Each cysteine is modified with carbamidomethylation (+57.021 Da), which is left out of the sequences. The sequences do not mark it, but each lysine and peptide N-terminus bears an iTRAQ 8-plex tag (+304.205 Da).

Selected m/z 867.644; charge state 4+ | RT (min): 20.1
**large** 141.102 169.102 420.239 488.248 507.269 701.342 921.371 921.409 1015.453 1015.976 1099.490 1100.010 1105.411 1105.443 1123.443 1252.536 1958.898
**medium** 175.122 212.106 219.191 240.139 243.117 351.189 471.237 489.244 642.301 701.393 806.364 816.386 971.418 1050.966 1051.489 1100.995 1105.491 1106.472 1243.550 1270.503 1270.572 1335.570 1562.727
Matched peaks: 175.122 = y1 | 488.248 = y4 | 351.189 = y6++ | 816.386 = y7 | 1335.570 = y12 | 1562.727 = y14 | 1015.976 = y20++ | 1051.489 = y21++ | 1100.010 = y22++ | 420.239 = b1 | 507.269 = b2 | 921.409 = b6 | 971.418 = y9-NH3 | 1099.490 = y10-H2O | 1105.443 = b8-NH3 | 1252.536 = b9-NH3 | 212.106 = internal GGP
Peptide: DSPSDDNSFPAAGGPAN(+0.98)QVAFEGDDGRPSER
Confidence: 0.70
Close rivals: DSPSDDNSFPAAGGPANQ(+0.98)VAFEGDDGRPSER, 0.10
Same sequence; the site is what is uncertain.

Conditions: The sample originates from Arachis hypogaea. Conditions of this sample: run type: fraction series; material: shell; extract: high-pH reversed-phase peptide fraction; itraq channels: mixed treatment conditions. The digesting enzyme was trypsin. Data were collected on TripleTOF 5600.